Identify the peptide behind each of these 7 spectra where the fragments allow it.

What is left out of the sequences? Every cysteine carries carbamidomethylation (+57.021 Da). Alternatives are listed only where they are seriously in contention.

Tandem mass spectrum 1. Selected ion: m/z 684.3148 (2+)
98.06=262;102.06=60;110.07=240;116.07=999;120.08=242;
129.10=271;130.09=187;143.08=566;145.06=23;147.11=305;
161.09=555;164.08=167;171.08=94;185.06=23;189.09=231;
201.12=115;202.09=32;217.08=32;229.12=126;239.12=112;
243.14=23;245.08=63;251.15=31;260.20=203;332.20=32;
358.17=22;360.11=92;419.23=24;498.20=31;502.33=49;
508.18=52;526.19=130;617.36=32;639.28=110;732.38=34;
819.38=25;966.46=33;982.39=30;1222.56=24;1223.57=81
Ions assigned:
147.11: y1+ +K
260.20: y2+ +L
502.33: y4+ +EL
617.36: y5+ +N[+0.9840]
732.38: y6+ +D
358.17: b3+ +NKD
498.20: b8++
129.10: y1-H2O+
130.09: y1-NH3+
102.06: E immonium
Candidates:
#1 NKDN[+0.9840]YDN[+0.9840]ELLK (prob. 60%)
#2 N[+0.9840]KDNYDN[+0.9840]ELLK (prob. 25%)
#3 NKDNYDN[+0.9840]ELLK picked at isotope +1 (prob. 15%)

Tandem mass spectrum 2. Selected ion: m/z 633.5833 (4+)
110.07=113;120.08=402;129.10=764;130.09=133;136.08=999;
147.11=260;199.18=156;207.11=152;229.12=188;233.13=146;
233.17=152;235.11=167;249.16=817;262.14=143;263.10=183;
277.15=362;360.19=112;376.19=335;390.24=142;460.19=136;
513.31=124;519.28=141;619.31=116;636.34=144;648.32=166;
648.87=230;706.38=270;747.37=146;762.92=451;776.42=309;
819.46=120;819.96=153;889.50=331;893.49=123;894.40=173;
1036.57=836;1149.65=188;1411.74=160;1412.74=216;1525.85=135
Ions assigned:
147.11: y1+ +K
262.14: y2+ +D
519.28: y4+ +EK
648.32: y5+ +E
776.42: y6+ +K
889.50: y7+ +L
1036.57: y8+ +F
1149.65: y9+ +I
648.87: y10++ +F
1411.74: y11+ +D
706.38: y11++
762.92: y12++ +L
819.46: y13++ +I
277.15: b2+ +IY
390.24: b3+ +L
619.31: b5+ +ND
747.37: b6+ +Q
894.40: b7+ +M[+15.9949]
129.10: y1-H2O+
130.09: y1-NH3+
249.16: a2+
229.12: internal LD
235.11: internal DF-CO
263.10: internal DF
376.19: internal LDF
120.08: F immonium
136.08: Y immonium
819.96: y13++ isotope
1412.74: y11+ isotope
Candidates:
#1 IYLNDQM[+15.9949]ILDFIFLKEEKDK (prob. 99%)
Elemental formula: C117H183N25O35S | Calculated monoisotopic mass: 2530.3029 Da | Error: +0.5 ppm | Share of listed intensity explained: 86%

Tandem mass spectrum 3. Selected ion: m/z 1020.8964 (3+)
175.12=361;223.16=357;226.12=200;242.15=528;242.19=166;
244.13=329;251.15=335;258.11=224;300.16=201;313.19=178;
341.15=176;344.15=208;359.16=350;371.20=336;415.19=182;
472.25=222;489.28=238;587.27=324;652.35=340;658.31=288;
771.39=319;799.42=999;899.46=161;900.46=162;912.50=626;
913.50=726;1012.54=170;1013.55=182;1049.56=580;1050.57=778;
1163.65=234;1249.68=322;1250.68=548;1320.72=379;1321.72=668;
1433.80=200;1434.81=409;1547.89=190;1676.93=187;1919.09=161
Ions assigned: none made
Candidates: not identified

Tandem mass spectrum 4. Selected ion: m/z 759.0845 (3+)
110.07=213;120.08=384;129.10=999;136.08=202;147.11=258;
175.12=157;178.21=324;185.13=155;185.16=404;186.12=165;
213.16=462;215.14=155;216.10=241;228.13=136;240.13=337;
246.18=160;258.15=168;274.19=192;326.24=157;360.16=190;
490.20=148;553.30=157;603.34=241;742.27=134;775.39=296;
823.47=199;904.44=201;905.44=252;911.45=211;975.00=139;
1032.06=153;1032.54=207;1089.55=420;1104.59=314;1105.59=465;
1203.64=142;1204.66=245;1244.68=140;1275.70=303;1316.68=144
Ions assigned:
175.12: y1+ +R
274.19: y2+ +V
603.34: y5+ +TVE
775.39: y7+ +GD
904.44: y8+ +E
1032.54: y9+ +K
1089.55: y10+ +G
1316.68: y12+ +NL
975.00: y17++
213.16: b2+ +VI
326.24: b3+ +L
185.16: a2+
120.08: F immonium
905.44: y8+ isotope
Candidates:
#1 VILKEDFINLGKEGDTVEVR picked at isotope +1 (prob. 90%)
Elemental formula: C101H168N26O33 | Calculated monoisotopic mass: 2273.2267 Da | Share of listed intensity explained: 37%

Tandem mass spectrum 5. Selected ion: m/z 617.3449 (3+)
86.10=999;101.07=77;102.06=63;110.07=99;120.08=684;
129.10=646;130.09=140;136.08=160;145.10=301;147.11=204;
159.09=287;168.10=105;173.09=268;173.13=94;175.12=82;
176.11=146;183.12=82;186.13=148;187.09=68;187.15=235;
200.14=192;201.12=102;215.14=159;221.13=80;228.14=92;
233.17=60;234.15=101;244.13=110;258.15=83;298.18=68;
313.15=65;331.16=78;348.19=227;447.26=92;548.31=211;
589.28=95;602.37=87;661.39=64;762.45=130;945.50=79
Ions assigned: none made
Candidates: not identified

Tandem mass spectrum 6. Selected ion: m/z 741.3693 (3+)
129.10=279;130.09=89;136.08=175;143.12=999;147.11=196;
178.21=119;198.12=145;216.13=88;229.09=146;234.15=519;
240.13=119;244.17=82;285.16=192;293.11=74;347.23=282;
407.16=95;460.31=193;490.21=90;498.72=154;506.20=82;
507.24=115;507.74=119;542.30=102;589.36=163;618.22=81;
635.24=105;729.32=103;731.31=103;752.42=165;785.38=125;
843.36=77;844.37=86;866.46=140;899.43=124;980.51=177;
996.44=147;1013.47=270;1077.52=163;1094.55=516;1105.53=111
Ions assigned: none made
Candidates: none found

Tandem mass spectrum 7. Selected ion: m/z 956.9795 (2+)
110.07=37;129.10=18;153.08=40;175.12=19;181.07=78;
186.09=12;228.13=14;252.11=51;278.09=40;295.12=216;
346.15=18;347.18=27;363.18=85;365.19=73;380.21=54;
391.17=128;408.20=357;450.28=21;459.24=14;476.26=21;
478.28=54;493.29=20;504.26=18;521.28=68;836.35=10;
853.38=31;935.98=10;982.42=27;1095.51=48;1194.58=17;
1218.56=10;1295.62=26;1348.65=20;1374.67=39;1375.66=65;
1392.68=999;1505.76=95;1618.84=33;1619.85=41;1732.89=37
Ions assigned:
175.12: y1+ +R
853.38: y7+
982.42: y8+ +E
1095.51: y9+ +I
1194.58: y10+ +V
1295.62: y11+ +T
1392.68: y12+ +P
1505.76: y13+ +I
1618.84: y14+ +L
836.35: y7-NH3+
1374.67: y12-H2O+
1375.66: y12-NH3+
110.07: H immonium
1619.85: y14+ isotope
Candidates:
#1 [+42.0106]-HN[+0.9840]LIPTVIENTGNYER (prob. 90%)
Elemental formula: C83H129N23O29 | Calculated monoisotopic mass: 1911.9327 Da | Error: +6.2 ppm | Share of listed intensity explained: 50%

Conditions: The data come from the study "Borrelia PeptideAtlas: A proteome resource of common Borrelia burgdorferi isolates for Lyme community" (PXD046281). Source organism: Borreliella burgdorferi.